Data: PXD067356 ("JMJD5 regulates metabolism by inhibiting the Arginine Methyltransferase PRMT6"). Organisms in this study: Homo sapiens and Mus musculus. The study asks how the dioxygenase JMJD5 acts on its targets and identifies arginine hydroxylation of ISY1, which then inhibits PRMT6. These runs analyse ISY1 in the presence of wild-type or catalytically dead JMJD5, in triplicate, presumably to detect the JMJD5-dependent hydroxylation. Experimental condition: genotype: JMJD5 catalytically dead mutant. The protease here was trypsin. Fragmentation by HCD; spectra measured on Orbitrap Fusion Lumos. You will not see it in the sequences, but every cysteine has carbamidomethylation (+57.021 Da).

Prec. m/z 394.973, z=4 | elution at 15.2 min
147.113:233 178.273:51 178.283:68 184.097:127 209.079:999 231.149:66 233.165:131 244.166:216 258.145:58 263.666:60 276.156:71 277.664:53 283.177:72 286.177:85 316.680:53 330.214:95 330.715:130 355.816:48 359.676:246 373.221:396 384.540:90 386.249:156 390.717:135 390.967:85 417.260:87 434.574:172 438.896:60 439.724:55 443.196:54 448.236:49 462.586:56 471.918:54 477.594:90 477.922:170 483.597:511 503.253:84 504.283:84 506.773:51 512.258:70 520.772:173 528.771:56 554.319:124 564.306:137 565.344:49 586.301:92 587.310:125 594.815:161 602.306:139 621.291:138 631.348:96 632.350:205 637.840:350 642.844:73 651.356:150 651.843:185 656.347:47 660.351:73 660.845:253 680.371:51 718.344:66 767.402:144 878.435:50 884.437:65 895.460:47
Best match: KFIRHQSDRYVK, 0.99
PTMs: none
Elemental formula: C71H113N23O18
Calculated mass: 1575.8634 Da
Precursor neutral mass: 1575.863 Da
Order not fixed by the main ion series: R4-H5, R9-V11
What each peak is: {"y1": 147.113, "y4": 565.344, "y4++": 283.177, "y5": 680.371, "y6": 767.402, "y7": 895.460, "y7++": 448.236, "y9++": 594.815, "y10++": 651.356, "y10+++": 434.574, "y11+++": 483.597, "b8++": 506.773, "b11+++": 477.594, "y7-NH3": 878.435, "y7-NH3++": 439.724, "y9-NH3++": 586.301, "y10-NH3++": 642.844, "precursor-NH3++++": 390.717, "internal FIR": 417.260, "internal FIRH": 554.319, "precursor-NH3++++ 13C": 390.967}